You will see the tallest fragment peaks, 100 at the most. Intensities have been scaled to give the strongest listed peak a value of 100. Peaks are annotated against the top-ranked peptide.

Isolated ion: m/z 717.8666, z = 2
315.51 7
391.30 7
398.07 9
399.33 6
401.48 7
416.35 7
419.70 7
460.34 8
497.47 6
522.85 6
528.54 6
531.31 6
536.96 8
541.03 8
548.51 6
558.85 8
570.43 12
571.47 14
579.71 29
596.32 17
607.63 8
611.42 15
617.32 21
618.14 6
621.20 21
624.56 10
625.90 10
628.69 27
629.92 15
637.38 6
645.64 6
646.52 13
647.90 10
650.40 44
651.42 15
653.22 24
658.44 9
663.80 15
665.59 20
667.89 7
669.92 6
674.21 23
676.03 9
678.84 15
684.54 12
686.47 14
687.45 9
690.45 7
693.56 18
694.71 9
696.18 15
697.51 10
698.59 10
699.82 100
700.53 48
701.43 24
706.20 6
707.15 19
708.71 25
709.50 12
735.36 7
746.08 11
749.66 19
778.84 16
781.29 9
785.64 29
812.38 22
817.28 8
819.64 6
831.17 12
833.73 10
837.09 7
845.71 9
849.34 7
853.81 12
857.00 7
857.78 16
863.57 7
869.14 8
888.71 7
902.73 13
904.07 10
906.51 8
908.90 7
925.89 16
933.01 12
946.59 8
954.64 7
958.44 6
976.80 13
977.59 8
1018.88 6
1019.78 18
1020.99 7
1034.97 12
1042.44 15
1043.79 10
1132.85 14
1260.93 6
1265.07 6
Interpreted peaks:
mz,ion
416.35,y3
579.71,y4
650.40,y5
749.66,y6
1034.97,y9
401.48,b4
686.47,b7
785.64,b8
1019.78,b10
1132.85,b11
1260.93,b12
902.73,y8-NH3
651.42,y5 13C
Interpretation: DDAVDAVVAYLQR
Match confidence: secure
Close rivals: none
Monoisotopic mass: 1433.7151 Da
Explained intensity: 17%
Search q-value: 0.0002
Neutral mass: 1433.719 Da
Stretches of unproven order: D1-V4, D5-V7

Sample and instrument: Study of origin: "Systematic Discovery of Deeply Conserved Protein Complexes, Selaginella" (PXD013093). The sample under study is from Selaginella moellendorffii. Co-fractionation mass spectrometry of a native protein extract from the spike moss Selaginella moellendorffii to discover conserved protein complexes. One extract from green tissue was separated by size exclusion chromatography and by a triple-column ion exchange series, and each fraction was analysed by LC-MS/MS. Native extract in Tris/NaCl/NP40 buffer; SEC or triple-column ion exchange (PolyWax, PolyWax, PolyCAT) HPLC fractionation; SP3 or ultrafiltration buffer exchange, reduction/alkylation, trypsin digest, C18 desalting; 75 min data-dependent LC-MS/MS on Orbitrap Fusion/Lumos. Conditions of this sample: run type: fraction series; material: green tissue; extract: native protein extract, size exclusion chromatography; fraction: SEC fraction 03. The sample was digested using trypsin. For these measurements the instrument was Orbitrap Fusion Lumos. MS2 resolution: low (0.5 m/z tolerance).